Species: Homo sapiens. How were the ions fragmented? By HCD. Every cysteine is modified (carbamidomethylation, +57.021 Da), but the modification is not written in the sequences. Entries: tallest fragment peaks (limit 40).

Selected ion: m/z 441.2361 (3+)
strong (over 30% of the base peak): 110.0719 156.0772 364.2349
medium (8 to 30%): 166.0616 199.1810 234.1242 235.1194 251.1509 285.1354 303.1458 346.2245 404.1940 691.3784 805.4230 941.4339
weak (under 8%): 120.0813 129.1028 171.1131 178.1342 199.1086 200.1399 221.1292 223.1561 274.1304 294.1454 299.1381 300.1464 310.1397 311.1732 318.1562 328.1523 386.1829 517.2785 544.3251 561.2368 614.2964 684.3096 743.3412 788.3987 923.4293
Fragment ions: 156.0772: y1+ +H, 303.1458: y2+ +F, 404.1940: y3+ +T, 517.2785: y4+ +I, 364.2349: b3+ +LIH, 691.3784: b6+ +PTE, 805.4230: b7+ +N, 285.1354: y2-H2O+, 386.1829: y3-H2O+, 614.2964: y5-NH3+, 743.3412: y6-NH3+, 941.4339: y8-NH3+, 346.2245: b3-H2O+, 544.3251: b5-H2O+, 788.3987: b7-NH3+, 199.1810: a2+, 171.1131: internal PT-CO, 199.1086: internal PT, 223.1561: internal IH-CO, 235.1194: internal HP, 251.1509: internal IH, 310.1397: internal PTE-H2O, 328.1523: internal PTE, 110.0719: H immonium, 120.0813: F immonium
Candidate: LIHPTENITFH (probable); alternatively LHIPTENITFH (unlikely)
These differ by one swap of neighbours.
Formula: C61H92N16O17 | Theoretical neutral mass: 1320.6826 Da | Precursor mass error: +2.9 ppm | Intensity explained: 84% | Source protein: Abasic site processing protein HMCES (HMCES, Q96FZ2) | Residues: 240-250 | Organism: Homo sapiens | Precursor neutral mass: 1320.686 Da | Residues the ladder does not order: L1-H3, P4-E6